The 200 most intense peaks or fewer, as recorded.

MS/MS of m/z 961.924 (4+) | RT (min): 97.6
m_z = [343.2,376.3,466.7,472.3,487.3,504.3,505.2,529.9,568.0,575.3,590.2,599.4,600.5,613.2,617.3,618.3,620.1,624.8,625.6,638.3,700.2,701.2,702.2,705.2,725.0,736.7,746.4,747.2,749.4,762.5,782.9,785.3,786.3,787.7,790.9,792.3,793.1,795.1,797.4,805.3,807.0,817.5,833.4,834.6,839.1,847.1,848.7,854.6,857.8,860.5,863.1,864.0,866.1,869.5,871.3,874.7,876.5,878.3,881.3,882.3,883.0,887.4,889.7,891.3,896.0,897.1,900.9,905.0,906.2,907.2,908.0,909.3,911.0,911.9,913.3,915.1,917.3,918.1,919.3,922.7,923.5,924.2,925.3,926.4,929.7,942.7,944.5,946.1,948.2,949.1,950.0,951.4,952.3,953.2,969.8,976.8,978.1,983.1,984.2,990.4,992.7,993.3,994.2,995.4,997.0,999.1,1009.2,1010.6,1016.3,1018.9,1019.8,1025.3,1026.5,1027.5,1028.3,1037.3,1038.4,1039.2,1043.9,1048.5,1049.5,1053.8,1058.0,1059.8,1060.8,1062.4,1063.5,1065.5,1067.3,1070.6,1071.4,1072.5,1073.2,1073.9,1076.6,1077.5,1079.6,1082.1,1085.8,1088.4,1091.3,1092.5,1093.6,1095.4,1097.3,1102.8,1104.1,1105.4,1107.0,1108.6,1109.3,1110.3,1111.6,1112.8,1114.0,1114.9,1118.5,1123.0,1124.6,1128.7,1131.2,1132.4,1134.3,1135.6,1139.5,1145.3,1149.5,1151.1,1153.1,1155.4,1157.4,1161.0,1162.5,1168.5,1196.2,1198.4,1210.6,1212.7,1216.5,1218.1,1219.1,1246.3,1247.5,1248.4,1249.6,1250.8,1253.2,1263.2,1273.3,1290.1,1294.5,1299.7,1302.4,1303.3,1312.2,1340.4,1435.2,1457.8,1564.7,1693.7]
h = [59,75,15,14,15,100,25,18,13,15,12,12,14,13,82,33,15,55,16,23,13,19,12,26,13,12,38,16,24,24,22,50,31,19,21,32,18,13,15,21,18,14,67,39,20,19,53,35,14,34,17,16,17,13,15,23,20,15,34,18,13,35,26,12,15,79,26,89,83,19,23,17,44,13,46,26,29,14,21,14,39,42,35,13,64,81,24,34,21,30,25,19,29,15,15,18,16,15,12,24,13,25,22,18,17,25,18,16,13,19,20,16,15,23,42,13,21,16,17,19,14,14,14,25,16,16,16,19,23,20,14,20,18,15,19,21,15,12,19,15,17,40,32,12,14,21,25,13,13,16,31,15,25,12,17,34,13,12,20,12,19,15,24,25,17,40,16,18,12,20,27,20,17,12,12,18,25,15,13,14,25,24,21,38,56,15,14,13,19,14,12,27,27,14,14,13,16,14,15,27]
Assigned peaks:
b1: 343.2
y1: 376.3
y2: 504.3
y2 isotope: 505.2
y3: 617.3
y3 isotope: 618.3
b4: 638.3
y4: 746.4
y4 isotope: 747.2
b5: 785.3
b5 isotope: 786.3
y5: 833.4
b14-H3PO4 2+ or y14 2+: 905.0
y15 2+ or b15-H3PO4 2+: 969.8
b7: 1092.5
b7 isotope: 1093.6
y7: 1108.6
y18 2+: 1135.6
b8: 1149.5
b9: 1248.4
b13-H3PO4: 1693.7
Plausible peptides:
1) (tmt)-LPPTFFC(cam)GVC(cam)S(ph)DTDEDNGNGEDFQSELQK(tmt): 0.65
2) (tmt)-LPPTFFC(cam)GVC(cam)SDT(ph)DEDNGNGEDFQSELQK(tmt): 0.30
Too few site-determining ions to place the modification firmly.
Protein match: E3 SUMO-protein ligase RanBP2 (RANBP2, P49792)
Species: Homo sapiens
Neutral mass: 3843.667 Da

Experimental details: This sample is of Homo sapiens origin. Sample details: strain: HEK293T; material: cells; extract: phosphopeptide enrichment (Fe-NTA); fraction: 6. Protease: trypsin. Setup: Orbitrap Fusion Lumos, CID. Low-resolution MS/MS; allow 0.5 m/z on fragment masses.